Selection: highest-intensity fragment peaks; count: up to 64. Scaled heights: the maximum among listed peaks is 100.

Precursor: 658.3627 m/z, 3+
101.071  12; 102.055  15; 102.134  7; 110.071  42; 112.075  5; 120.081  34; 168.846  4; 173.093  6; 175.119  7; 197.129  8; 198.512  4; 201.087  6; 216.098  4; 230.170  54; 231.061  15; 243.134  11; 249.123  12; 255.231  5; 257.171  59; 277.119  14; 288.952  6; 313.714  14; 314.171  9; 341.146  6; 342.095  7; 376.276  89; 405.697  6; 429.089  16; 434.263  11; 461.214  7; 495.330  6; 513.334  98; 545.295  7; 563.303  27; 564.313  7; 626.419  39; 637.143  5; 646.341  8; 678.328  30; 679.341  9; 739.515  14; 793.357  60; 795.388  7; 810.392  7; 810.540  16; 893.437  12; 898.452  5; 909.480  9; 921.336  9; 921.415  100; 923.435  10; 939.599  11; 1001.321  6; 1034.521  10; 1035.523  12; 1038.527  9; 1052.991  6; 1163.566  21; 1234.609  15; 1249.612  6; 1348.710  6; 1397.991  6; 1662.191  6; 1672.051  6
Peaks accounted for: y1 +K[+229.1629] at 376.276; y2 +H at 513.334; y2++ at 257.171; y3 +L at 626.419; y3++ at 313.714; y5 +AL at 810.540; b2 +[+229.1629]-GF at 434.263; b3 +E at 563.303; b4 +D at 678.328; b5 +D at 793.357; b6 +Q at 921.415; b3-H2O at 545.295; internal EA-CO at 173.093; internal EA at 201.087; internal DD at 231.061; internal IE at 243.134; internal FE-CO at 249.123; internal FE at 277.119; internal IEA at 314.171; immonium Q at 101.071; immonium E at 102.055; immonium H at 110.071; immonium F at 120.081; intact tag at 230.170
Candidate: [+229.1629]-GFEDDQIEALLHK[+229.1629]
P(correct): 0.99
Other possibilities: none found
Modifications: a TMT 6/10/11-plex tag on the N-terminus and a TMT 6/10/11-plex tag on K13
Chemical formula: C83[13C]8H143N19[15N]2O27
Matched intensity: 71%
Backbone bonds with an ion: 9 of 12
Protein match: Presequence protease, mitochondrial (Pitrm1, A0A0G2K6D5)
Protein positions: 418-430
Organism: Rattus norvegicus
Neutral mass: 1972.066 Da
Order not shown by the fragments: G1-F2, I7-E8, A9-L10

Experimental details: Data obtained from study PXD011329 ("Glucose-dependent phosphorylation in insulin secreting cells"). Material from Rattus norvegicus was analysed. Proteolytic enzyme: trypsin. MS instrument: LTQ Orbitrap Elite.